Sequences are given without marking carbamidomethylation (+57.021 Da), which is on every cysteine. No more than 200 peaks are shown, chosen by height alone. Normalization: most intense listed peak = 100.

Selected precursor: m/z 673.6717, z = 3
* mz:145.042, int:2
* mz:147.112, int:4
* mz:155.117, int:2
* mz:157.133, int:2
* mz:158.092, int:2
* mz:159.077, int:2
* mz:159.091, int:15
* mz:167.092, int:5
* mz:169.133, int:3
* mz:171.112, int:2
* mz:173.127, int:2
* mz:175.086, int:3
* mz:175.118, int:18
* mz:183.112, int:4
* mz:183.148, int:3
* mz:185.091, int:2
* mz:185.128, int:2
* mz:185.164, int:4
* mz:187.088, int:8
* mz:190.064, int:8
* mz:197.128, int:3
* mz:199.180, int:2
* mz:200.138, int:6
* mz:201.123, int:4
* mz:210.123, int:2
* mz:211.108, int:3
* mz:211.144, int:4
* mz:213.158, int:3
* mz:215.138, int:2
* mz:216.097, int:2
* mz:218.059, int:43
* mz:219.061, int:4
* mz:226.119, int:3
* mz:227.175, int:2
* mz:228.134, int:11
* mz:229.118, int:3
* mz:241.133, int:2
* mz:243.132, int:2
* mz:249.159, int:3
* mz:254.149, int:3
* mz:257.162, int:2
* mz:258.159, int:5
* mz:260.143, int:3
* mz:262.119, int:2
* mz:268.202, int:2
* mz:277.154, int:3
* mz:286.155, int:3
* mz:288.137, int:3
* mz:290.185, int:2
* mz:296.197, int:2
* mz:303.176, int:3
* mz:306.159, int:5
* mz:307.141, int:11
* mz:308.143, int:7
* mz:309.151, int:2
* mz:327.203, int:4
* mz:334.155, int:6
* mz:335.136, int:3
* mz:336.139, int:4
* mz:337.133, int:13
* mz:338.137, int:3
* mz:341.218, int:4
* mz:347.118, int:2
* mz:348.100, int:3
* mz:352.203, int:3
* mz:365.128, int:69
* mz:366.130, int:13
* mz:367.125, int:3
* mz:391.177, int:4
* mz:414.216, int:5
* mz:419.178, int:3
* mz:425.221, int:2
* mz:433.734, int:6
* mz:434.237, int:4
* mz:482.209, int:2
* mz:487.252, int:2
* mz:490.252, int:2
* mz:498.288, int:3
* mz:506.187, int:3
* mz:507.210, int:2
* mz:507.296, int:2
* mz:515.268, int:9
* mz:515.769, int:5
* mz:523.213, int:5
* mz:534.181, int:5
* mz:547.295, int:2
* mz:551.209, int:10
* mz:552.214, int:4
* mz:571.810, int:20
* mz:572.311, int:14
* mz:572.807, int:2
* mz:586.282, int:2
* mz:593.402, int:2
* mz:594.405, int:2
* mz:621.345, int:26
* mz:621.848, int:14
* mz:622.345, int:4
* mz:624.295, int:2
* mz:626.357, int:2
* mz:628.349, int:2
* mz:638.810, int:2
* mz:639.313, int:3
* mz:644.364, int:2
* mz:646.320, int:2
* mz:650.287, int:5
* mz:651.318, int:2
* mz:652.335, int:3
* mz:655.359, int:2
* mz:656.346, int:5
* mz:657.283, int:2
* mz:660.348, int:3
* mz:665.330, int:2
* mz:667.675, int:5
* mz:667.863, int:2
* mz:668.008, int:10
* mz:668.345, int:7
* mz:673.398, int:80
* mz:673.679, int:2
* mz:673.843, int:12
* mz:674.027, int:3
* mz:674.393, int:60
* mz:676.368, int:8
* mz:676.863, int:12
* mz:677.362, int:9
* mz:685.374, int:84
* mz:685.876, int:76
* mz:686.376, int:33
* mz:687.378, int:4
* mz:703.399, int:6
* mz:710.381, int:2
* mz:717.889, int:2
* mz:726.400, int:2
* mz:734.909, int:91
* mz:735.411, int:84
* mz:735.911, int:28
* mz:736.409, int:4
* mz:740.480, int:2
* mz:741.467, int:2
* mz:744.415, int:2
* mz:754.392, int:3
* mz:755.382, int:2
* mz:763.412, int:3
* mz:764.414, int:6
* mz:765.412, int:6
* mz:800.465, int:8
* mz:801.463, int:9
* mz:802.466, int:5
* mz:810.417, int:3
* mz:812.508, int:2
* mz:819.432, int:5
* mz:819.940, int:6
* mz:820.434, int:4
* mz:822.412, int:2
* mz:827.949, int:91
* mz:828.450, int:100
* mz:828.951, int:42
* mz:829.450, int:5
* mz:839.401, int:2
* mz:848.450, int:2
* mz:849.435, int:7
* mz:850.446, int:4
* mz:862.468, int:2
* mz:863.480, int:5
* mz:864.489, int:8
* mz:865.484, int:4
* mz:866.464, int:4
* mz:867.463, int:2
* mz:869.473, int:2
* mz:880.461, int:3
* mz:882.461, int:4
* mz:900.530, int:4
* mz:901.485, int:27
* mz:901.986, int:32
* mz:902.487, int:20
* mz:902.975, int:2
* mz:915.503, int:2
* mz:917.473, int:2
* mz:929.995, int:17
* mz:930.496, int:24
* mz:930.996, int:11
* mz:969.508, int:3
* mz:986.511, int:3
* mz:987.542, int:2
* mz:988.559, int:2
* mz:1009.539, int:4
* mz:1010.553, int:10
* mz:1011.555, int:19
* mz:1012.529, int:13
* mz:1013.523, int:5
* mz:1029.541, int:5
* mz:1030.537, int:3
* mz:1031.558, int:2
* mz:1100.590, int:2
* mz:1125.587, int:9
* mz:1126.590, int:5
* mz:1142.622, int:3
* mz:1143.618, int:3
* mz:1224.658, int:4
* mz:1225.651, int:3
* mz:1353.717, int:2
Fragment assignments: 175.118 y1, 303.176 y3, 703.399 y6, 352.203 y6^2, 866.464 y7, 433.734 y7^2, 1029.541 y8, 515.268 y8^2, 1142.622 y9, 571.810 y9^2, 621.345 y10^2, 685.374 y11^2, 734.909 y12^2, 827.949 y13^2, 901.485 y14^2, 929.995 y15^2, 218.059 b2, 365.128 b3, 551.209 b4, 650.287 b5, 158.092 y1-17, 286.155 y3-17, 849.435 y7-17, 425.221 y7-17^2, 1125.587 y9-17, 1224.658 y10-17, 676.863 y11-17^2, 726.400 y12-17^2, 819.432 y13-17^2, 347.118 b3-18, 190.064 a2, 337.133 a3, 523.213 a4, 667.675 precursor-18^3, 668.008 precursor-17^3, 673.679 precursor^3, 185.164 internal VL-28, 200.138 internal VQ-28, 213.158 internal VL, 228.134 internal VQ, 249.159 internal LY-28, 277.154 internal LY, 306.159 internal FW-28, 327.203 internal VQV, 334.155 internal FW, 341.218 internal QVL, 391.177 internal GFW, 414.216 internal WVQ, 159.091 immonium W, 219.061 b2 13C, 338.137 a3 13C, 366.130 b3 13C, 434.237 y7^2 13C, 515.769 y8^2 13C, 552.214 b4 13C, 572.311 y9^2 13C, 621.848 y10^2 13C, 622.345 y10^2 13C2, 668.345 precursor-17^3 13C, 677.362 y11-17^2 13C, 685.876 y11^2 13C, 686.376 y11^2 13C2, 735.411 y12^2 13C, 735.911 y12^2 13C2, 736.409 y12^2 13C3, 819.940 y13-17^2 13C, 828.450 y13^2 13C, 828.951 y13^2 13C2, 829.450 y13^2 13C3, 867.463 y7 13C, 901.986 y14^2 13C, 902.487 y14^2 13C2, 930.496 y15^2 13C, 930.996 y15^2 13C2, 1030.537 y8 13C, 1126.590 y9-17 13C, 1143.618 y9 13C
Proposed peptide: CGFWVQVLYYPFRGAR (near certain, 99%)
PTMs: only the fixed ones
Share of listed intensity explained: 70%
Measured neutral mass: 2017.993 Da
Residues whose order the peaks leave open: P11-R13, G14-A15

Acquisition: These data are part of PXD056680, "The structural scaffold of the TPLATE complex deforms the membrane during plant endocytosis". Material from Arabidopsis thaliana was analysed. Cleavage enzyme: trypsin.